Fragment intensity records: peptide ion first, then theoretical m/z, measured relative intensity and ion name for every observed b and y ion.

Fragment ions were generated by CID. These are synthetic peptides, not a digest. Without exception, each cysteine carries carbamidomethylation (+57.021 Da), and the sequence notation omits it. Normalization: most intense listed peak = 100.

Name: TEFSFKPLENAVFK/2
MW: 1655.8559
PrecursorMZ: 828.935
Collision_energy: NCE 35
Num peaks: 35
231.098 1 b2
294.181 6 y2
378.166 4 b3
393.250 2 y3
419.211 1 b7++
459.258 1 y8++
464.287 2 y4
465.198 3 b4
523.306 2 y9++
540.274 1 b9++
578.330 7 y5
596.840 4 y10++
597.295 4 b10++
612.266 6 b5
632.814 4 b11++
640.356 10 y11++
682.348 1 b12++
707.372 3 y6
713.890 60 y12++
740.361 5 b6
755.882 1 b13++
778.411 3 y13++
820.456 9 y7
837.414 1 b7
917.509 100 y8
950.498 2 b8
1045.604 25 y9
1079.541 6 b9
1192.672 9 y10
1193.584 5 b10
1264.621 5 b11
1279.704 7 y11
1363.689 13 b12
1426.773 3 y12
1510.758 4 b13

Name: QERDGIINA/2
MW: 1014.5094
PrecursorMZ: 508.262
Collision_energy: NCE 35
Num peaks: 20
204.098 28 y2
258.108 2 b2
265.122 1 b4++
317.182 17 y3
350.175 1 b6++
379.711 1 y7++
406.717 9 b7++
414.210 4 b3
430.266 2 y4
444.233 2 y8++
463.738 100 b8++
487.287 4 y5
529.237 3 b4
586.258 1 b5
602.314 3 y6
699.342 24 b6
758.416 4 y7
812.426 55 b7
887.458 1 y8
926.469 2 b8

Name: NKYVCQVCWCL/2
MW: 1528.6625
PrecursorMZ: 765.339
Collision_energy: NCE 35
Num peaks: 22
243.145 4 b2
292.133 17 y2
333.157 1 b5++
397.187 1 b6++
406.208 5 b3
478.212 21 y3
505.277 50 b4
619.776 8 b9++
638.242 75 y4
665.308 21 b5
699.791 39 b10++
708.317 8 y10++
737.311 32 y5
793.366 20 b6
865.370 16 y6
892.435 100 b7
1025.400 50 y7
1052.465 40 b8
1124.469 8 y8
1238.545 47 b9
1287.532 17 y9
1398.575 1 b10

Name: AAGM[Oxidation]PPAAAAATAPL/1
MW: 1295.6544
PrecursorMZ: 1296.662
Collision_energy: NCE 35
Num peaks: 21
401.239 1 y4
444.191 1 b5
472.277 1 y5
541.244 1 b6
543.314 1 y6
612.281 2 b7
614.351 1 y7
683.318 5 b8
685.388 1 y8
754.355 7 b9
756.425 1 y9
825.392 9 b10
853.478 1 y10
896.429 10 b11
950.531 24 y11
997.477 16 b12
1068.514 100 b13
1097.566 1 y12
1154.587 5 y13
1165.567 1 b14
1225.625 1 y14

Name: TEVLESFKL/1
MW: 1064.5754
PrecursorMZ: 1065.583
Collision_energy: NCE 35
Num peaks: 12
330.166 14 b3
407.265 15 y3
443.250 8 b4
494.297 42 y4
572.293 16 b5
623.340 50 y5
659.325 100 b6
736.424 41 y6
806.393 41 b7
835.492 82 y7
934.488 36 b8
964.535 4 y8

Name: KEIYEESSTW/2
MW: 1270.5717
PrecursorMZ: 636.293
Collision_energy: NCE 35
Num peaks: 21
205.097 26 y1
258.145 5 b2
306.145 22 y2
332.171 1 b5++
371.229 23 b3
393.177 6 y3
396.692 1 b6++
440.208 1 b7++
480.209 16 y4
534.248 32 b9++
534.292 32 b4
609.251 42 y5
663.335 35 b5
738.294 20 y6
792.377 41 b6
879.409 19 b7
901.357 26 y7
966.441 25 b8
1014.441 4 y8
1067.489 100 b9
1143.484 1 y9

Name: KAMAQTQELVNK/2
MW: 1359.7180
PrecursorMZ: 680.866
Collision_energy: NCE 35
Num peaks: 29
200.139 1 b2
261.156 30 y2
316.165 1 b6++
331.180 6 b3
360.224 16 y3
380.195 1 b7++
402.217 12 b4
416.232 1 y7++
444.716 3 b8++
473.308 30 y4
480.261 1 y8++
501.258 3 b9++
530.276 13 b5
550.792 3 b10++
581.300 5 y10++
602.351 10 y5
607.814 8 b11++
631.323 15 b6
730.409 13 y6
759.382 12 b7
831.457 30 y7
888.424 38 b8
959.516 24 y8
1001.508 41 b9
1030.553 33 y9
1100.577 100 b10
1161.593 34 y10
1214.620 25 b11
1232.630 50 y11

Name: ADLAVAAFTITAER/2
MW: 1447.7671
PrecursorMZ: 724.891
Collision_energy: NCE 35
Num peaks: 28
300.155 7 b3
304.162 10 y2
371.193 13 b4
375.199 40 y3
419.227 1 y7++
470.261 34 b5
476.246 67 y4
490.264 1 y9++
539.798 1 y10++
541.298 36 b6
575.317 2 y11++
589.330 44 y5
612.335 48 b7
631.859 4 y12++
689.372 4 y13++
690.378 55 y6
759.404 37 b8
837.446 86 y7
860.451 30 b9
908.484 61 y8
973.535 22 b10
979.521 100 y9
1074.583 35 b11
1078.589 26 y10
1145.620 6 b12
1149.626 6 y11
1262.710 1 y12
1274.663 7 b13

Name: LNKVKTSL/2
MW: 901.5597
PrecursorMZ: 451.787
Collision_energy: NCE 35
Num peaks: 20
132.102 3 y1
219.134 6 y2
224.642 2 y4++
228.134 8 b2
228.152 8 b4++
274.176 1 y5++
292.200 1 b5++
320.182 3 y3
338.224 9 y6++
342.724 3 b6++
356.229 7 b3
386.240 100 b7++
395.245 52 y7++
455.298 1 b4
547.345 21 y5
583.393 4 b5
675.440 22 y6
684.440 6 b6
771.472 13 b7
789.483 5 y7

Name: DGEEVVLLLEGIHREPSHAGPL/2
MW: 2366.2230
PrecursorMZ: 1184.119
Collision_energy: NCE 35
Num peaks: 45
357.213 1 y4
431.141 2 b4
494.272 8 y5
530.209 5 b5
581.304 2 y6
607.325 1 y11++
629.278 8 b6
678.357 27 y7
700.357 1 y13++
742.362 14 b7
780.923 1 b14++
807.400 9 y8
813.442 5 y15++
845.444 5 b15++
855.446 21 b8
869.984 13 y16++
893.970 3 b16++
919.518 11 y17++
937.486 2 b17++
963.501 52 y9
968.530 19 b9
969.052 19 y18++
1006.016 41 b18++
1033.573 12 y19++
1041.534 57 b19++
1070.045 48 b20++
1097.573 13 b10
1100.560 67 y10
1118.572 14 b21++
1126.605 100 y21++
1154.594 11 b11
1213.644 14 y11
1267.678 5 b12
1270.665 83 y12
1399.708 38 y13
1404.737 18 b13
1512.792 42 y14
1560.838 31 b14
1625.876 20 y15
1689.881 52 b15
1738.960 13 y16
1786.933 2 b16
1838.028 5 y17
1873.965 3 b17
1937.097 1 y18

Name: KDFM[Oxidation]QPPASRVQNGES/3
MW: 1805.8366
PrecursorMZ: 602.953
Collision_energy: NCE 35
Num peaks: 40
196.102 1 b3++
235.092 2 y2
244.129 1 b2
292.114 1 y3
333.649 1 b5++
382.176 3 b6++
391.198 1 b3
395.196 1 y7++
406.157 3 y4
430.702 2 b7++
466.221 3 b8++
474.231 1 y9++
509.737 3 b9++
522.757 1 y10++
534.215 2 y5
538.233 3 b4
571.283 10 y11++
587.787 10 b10++
633.284 2 y6
635.313 2 y12++
637.322 11 b11++
666.292 7 b5
701.351 33 b12++
708.830 2 y13++
758.372 20 b13++
763.344 2 b6
782.365 2 y14++
786.883 19 b14++
789.385 2 y7
839.878 16 y15++
851.404 100 b15++
860.397 1 b7
876.417 2 y8
931.434 1 b8
947.454 1 y9
1018.466 1 b9
1044.507 1 y10
1141.560 1 y11
1269.618 1 y12
1273.636 1 b11